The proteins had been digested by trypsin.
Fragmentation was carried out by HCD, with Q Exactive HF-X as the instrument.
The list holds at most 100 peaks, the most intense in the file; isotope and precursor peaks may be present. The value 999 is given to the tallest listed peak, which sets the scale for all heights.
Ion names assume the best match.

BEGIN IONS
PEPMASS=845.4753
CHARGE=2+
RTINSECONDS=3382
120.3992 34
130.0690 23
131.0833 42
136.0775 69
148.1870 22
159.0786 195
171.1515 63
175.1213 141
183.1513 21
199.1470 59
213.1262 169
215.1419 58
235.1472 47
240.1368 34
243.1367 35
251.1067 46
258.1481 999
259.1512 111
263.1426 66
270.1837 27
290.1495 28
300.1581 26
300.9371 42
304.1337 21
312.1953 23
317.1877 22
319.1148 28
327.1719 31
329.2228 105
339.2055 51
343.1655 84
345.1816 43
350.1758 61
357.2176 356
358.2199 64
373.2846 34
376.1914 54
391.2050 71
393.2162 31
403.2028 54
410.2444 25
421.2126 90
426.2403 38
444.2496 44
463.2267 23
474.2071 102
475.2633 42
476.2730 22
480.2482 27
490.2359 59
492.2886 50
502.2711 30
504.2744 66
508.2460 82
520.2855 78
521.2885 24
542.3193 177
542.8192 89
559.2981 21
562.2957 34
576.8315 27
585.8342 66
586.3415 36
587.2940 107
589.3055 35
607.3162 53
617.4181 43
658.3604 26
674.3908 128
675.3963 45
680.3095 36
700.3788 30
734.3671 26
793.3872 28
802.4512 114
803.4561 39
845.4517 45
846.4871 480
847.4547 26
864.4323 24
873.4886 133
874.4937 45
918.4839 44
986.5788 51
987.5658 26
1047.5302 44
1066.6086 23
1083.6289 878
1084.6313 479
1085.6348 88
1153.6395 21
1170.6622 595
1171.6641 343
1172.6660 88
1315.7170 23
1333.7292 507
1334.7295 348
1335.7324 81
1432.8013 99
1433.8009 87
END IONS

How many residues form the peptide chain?
16 residues long.

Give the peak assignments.
175.1213 is y1 +R, 290.1495 is y2 +D, 674.3908 is y6, 802.4512 is y7 +Q, 873.4886 is y8 +A, 986.5788 is y9 +L, 1083.6289 is y10 +P, 542.3193 is y10(2+), 1170.6622 is y11 +S, 585.8342 is y11(2+), 1333.7292 is y12 +Y, 1432.8013 is y13 +V, 159.0786 is b2 +SA, 258.1481 is b3 +V, 357.2176 is b4 +V, 520.2855 is b5 +Y, 607.3162 is b6 +S, 1066.6086 is y10-NH3, 1153.6395 is y11-NH3, 576.8315 is y11-H2O(2+), 1315.7170 is y12-H2O, 658.3604 is y12-H2O(2+), 240.1368 is b3-H2O, 339.2055 is b4-H2O, 502.2711 is b5-H2O, 589.3055 is b6-H2O, 131.0833 is a2, 329.2228 is a4, 492.2886 is a5, 171.1515 is int(VV-CO), 199.1470 is int(VV), 215.1419 is int(LT), 235.1472 is int(VY-CO), 251.1067 is int(YS), 263.1426 is int(VY), 270.1837 is int(AVV), 350.1758 is int(VYS), 410.2444 is int(PLAQ), 136.0775 is immonium Y, 259.1512 is b3 iso1, 358.2199 is b4 iso1, 521.2885 is b5 iso1, 542.8192 is y10(2+) iso1, 586.3415 is y11(2+) iso1, 675.3963 is y6 iso1, 803.4561 is y7 iso1, 874.4937 is y8 iso1, 1084.6313 is y10 iso1, 1085.6348 is y10 iso2, 1171.6641 is y11 iso1, 1172.6660 is y11 iso2, 1334.7295 is y12 iso1, 1335.7324 is y12 iso2, 1433.8009 is y13 iso1

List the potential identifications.
SAVVYSPLAQGLLTDR
Certainty: 99%
Other possibilities: none found

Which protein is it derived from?
Aldo/keto reductase (KII88_02870, A0AB35FXR3, Leuconostoc gelidum), residues 216 to 231 (shared; other genes: 2).